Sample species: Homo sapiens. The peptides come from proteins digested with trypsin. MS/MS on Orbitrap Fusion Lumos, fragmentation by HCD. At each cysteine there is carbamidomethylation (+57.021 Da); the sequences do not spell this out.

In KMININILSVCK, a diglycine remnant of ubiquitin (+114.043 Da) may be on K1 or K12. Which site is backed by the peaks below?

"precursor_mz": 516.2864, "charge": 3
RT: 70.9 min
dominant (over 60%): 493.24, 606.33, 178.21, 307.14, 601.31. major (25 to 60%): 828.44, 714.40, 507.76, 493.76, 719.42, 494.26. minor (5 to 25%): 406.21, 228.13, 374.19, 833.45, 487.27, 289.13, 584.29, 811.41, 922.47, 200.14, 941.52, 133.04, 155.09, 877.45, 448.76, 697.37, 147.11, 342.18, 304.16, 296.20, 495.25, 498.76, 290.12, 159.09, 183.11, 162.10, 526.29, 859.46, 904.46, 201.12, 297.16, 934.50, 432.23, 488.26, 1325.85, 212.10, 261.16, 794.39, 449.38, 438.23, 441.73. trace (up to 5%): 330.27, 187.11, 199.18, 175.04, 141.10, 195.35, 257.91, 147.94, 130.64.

K1 carries the modification: K(+114.04)MININILSVCK. The ions y2 at 307.14, y4 at 493.24 and y5 at 606.33 fit K1 and not K12.

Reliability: 99%
Explained peaks: 147.11 (y1); 307.14 (y2); 406.21 (y3); 493.24 (y4); 606.33 (y5); 719.42 (y6); 833.45 (y7); 374.19 (b2); 487.27 (b3); 601.31 (b4); 714.40 (b5); 828.44 (b6); 941.52 (b7); 289.13 (y2-H2O); 290.12 (y2-NH3); 584.29 (b4-NH3); 697.37 (b5-NH3); 811.41 (b6-NH3); 183.11 (internal LS-H2O); 187.11 (internal SV); 200.14 (internal IN-CO); 201.12 (internal LS); 228.13 (internal IN); 342.18 (internal NIN); 133.04 (Imm-C(cam))